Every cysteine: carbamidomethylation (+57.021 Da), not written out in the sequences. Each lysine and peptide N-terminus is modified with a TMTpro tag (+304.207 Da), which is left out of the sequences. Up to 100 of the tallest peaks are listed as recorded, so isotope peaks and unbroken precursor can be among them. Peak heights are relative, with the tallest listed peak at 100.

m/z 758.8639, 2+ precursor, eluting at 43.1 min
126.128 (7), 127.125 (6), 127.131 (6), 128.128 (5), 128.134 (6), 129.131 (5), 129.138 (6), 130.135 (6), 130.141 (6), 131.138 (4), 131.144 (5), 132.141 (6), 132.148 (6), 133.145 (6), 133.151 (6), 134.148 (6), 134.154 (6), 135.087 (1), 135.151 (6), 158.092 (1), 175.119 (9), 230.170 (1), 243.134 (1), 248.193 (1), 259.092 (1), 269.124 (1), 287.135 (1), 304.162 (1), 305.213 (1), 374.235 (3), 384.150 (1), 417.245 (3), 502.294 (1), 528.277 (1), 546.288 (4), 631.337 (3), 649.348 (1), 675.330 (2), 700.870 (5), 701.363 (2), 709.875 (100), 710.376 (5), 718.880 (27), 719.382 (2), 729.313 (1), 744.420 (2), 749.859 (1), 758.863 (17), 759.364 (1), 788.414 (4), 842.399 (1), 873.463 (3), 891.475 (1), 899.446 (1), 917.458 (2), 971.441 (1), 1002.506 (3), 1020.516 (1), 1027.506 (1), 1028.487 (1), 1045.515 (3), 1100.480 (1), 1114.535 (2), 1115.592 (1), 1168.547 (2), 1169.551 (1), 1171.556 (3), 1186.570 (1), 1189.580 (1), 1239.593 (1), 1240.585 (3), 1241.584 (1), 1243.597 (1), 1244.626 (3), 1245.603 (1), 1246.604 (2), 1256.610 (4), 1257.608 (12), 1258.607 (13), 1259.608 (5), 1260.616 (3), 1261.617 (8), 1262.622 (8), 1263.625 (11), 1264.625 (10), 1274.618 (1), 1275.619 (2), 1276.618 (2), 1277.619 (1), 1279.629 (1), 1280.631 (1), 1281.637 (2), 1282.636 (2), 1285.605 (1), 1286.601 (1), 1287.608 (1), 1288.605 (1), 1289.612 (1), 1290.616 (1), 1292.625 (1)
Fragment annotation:
- y1 +R, 175.12
- y2 +E, 304.16
- y3 +L, 417.25
- y4 +E, 546.29
- y5 +E, 675.33
- y6 +I, 788.41
- y7 +E, 917.46
- y8 +Q, 1045.52
- b3 +S(+79.97)QE, 729.31
- b4 +I, 842.40
- b5 +E, 971.44
- b6 +E, 1100.48
- y1-17, 158.09
- y2-17, 287.14
- y4-18, 528.28
- y7-18, 899.45
- y8-18, 1027.51
- y8-17, 1028.49
- b2-98, 502.29
- b3-98, 631.34
- b4-98, 744.42
- b5-98, 873.46
- b6-98, 1002.51
- b7-98, 1115.59
- b8-98, 1244.63
- p-98(2+), 709.88
- p-18(2+), 749.86
- p(2+), 758.86
- int EI, 243.13
- int EE, 259.09
- intact tag, 305.21
- tag reporter, 126.13
- tag reporter, 127.13
- tag reporter, 127.13
- tag reporter, 128.13
- tag reporter, 128.13
- tag reporter, 129.13
- tag reporter, 129.14
- tag reporter, 130.14
- tag reporter, 130.14
- tag reporter, 131.14
- tag reporter, 131.14
- tag reporter, 132.14
- tag reporter, 132.15
- tag reporter, 133.15
- tag reporter, 133.15
- tag reporter, 134.15
- tag reporter, 134.15
- tag reporter, 135.15
- p-98(2+) isotope, 710.38
- p(2+) isotope, 759.36
Proposed peptide: S(+79.97)QEIEELER [almost certain]
PTMs: phosphorylation on S1
Calculated mass: 1515.7143 Da
Explained intensity: 64%
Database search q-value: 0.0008
Species: Homo sapiens
Neutral mass: 1515.713 Da

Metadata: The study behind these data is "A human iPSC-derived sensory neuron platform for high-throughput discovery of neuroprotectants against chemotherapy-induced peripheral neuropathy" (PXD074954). Species: Homo sapiens. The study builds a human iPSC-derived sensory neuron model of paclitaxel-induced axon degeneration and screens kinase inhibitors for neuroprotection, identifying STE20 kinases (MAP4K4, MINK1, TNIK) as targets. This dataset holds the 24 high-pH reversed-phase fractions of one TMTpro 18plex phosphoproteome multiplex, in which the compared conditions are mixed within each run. Sample conditions: run type: fraction series; extract: Fe-NTA phosphopeptide enrichment; fraction: 5. The protein sample was treated with trypsin for digestion. Spectra were recorded on Orbitrap Ascend using HCD fragmentation.